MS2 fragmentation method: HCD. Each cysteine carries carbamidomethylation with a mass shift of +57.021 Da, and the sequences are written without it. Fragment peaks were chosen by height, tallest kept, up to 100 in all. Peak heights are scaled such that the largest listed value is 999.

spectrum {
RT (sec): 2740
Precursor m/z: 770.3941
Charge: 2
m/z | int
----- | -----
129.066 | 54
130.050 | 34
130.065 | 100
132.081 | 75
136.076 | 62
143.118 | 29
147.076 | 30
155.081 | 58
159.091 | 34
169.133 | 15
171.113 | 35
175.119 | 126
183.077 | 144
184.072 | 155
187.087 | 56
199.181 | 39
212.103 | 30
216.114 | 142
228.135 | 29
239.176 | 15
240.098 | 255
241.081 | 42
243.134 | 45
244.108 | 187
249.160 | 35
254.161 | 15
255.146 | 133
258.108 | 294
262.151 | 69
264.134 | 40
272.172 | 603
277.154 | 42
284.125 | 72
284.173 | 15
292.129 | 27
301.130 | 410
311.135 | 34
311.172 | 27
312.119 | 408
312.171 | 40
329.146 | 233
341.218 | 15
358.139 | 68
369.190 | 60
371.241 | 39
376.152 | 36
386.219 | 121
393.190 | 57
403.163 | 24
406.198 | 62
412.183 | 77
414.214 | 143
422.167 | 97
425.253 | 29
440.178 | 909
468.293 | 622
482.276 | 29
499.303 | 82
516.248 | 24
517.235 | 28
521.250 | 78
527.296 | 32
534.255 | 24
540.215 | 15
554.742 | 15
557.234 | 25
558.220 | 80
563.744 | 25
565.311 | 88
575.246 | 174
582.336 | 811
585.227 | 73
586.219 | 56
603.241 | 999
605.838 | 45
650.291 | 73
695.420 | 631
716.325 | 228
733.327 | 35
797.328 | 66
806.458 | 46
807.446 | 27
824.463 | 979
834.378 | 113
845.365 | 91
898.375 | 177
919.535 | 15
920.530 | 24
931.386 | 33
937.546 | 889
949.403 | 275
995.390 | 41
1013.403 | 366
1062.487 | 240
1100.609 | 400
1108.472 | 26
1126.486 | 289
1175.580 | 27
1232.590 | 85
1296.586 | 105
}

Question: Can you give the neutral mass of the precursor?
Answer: Subtract 1.00728 from the m/z and multiply the result by 2: 1538.774 Da.

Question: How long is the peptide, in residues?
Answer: Residue count: 13.

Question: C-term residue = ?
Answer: The residue is arginine (R).

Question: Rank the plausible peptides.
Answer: [Gln->pyro-Glu]-QAEQYLEINPVPR, 99%

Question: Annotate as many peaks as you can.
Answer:
ion	m/z
Y immonium	136.076
a2	155.081
y1	175.119
b2	183.077
NP internal	212.103
IN internal	228.135
EQ-H2O internal	240.098
LE internal	243.134
YL-CO internal	249.160
y2-H2O	254.161
y2-NH3	255.146
EQ internal	258.108
QY-CO internal	264.134
y2	272.172
YL internal	277.154
a3	284.125
QY internal	292.129
AEQ-H2O internal	311.135
NPV internal	311.172
b3	312.119
AEQ internal	329.146
y3	371.241
YLE internal	406.198
a4	412.183
b4-H2O	422.167
b4	440.178
y4	468.293
EQYL internal	534.255
y5-NH3	565.311
a5	575.246
y5	582.336
b5-H2O	585.227
b5-NH3	586.219
b5	603.241
y10-H2O^2	605.838
y6	695.420
b6	716.325
y7-H2O	806.458
y7	824.463
b7	845.365
y8-H2O	919.535
y8	937.546
y9	1100.609
Probable co-eluting peptide: GWGLLDTM[Oxidation]EQMSR, charge 2, m/z 770.35; its peaks: b2 244.108, y2 262.151, b3 301.130, y3 393.190, b4 414.214, y4 521.250, b5 527.296, y5 650.291, y6 797.328, y7 898.375, y8 1013.403, y9 1126.486, y11 1296.586